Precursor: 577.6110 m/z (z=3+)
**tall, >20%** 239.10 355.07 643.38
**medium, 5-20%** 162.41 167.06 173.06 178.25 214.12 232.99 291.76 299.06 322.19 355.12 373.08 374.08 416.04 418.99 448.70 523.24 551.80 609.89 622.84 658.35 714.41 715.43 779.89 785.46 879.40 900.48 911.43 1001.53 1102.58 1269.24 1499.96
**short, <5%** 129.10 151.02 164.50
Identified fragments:
643.38 → y(6)
322.19 → y(6)^2+
714.41 → y(7)
785.46 → y(8)
900.48 → y(9)
1001.53 → y(10)
1102.58 → y(11)
551.80 → y(11)^2+
622.84 → y(13)^2+
658.35 → y(14)^2+
779.89 → y(17)^2+
173.06 → b(2)
129.10 → y(1)-H2O
214.12 → int. AAA
Call: GDGDAAAATTDAAPAAEKK, secure, 99%
Mods: none; Cleavages seen: 9 of 18; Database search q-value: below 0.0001; Order not fixed by the main ion series: G1-D2, G3-A5, P14-K19

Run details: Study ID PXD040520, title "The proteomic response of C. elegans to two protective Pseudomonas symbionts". This one is from Caenorhabditis elegans. Conditions of this sample: material: whole body; genotype: wild type; treatment: Escherichia coli OP50 (control); time: 12 h post L4 (young adult); medium: peptone-free medium plates. The digest was prepared with trypsin. How were the spectra acquired? On Orbitrap Fusion Lumos, using HCD.